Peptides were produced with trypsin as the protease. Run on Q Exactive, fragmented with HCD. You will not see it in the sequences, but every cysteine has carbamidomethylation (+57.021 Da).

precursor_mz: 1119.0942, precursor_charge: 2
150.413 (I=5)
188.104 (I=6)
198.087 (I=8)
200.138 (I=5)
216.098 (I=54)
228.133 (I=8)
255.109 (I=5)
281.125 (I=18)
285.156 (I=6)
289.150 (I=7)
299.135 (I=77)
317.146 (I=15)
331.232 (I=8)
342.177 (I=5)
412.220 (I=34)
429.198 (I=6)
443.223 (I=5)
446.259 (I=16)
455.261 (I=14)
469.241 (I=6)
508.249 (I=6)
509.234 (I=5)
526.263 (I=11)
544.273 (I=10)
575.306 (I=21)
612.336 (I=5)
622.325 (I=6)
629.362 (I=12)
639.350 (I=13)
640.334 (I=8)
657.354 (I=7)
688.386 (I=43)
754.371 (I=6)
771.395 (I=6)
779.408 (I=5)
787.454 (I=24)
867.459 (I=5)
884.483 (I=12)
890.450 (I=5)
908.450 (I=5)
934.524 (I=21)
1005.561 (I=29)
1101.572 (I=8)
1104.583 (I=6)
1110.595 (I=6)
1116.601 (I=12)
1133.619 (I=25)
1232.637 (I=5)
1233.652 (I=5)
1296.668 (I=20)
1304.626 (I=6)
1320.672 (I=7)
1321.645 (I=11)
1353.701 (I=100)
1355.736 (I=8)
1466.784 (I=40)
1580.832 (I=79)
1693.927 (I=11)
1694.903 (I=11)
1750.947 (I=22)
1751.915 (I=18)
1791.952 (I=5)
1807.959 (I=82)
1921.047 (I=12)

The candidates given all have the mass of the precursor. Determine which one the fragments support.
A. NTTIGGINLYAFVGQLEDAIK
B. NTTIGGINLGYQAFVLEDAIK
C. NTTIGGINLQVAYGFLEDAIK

Choose B, NTTIGGINLGYQAFVLEDAIK.

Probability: 99%
Matched peaks:
188.104 a2
198.087 b2-18
200.138 internal IN-28
216.098 b2
228.133 internal IN
285.156 internal GIN
289.150 a3
299.135 b3-18
317.146 b3
331.232 y3
342.177 internal GGIN
412.220 b4-18
429.198 internal LEDA
446.259 y4
469.241 b5-18
526.263 b6-18
544.273 b6
575.306 y5
629.362 a7
639.350 b7-18
640.334 b7-17
657.354 b7
688.386 y6
754.371 b8-17
771.395 b8
787.454 y7
867.459 b9-17
884.483 b9
934.524 y8
1005.561 y9
1104.583 b11
1110.595 parent-17^2
1116.601 y10-17
1133.619 y10
1232.637 b12
1296.668 y11
1353.701 y12
1466.784 y13
1580.832 y14
1693.927 y15
1750.947 y16
1791.952 b17
1807.959 y17
1921.047 y18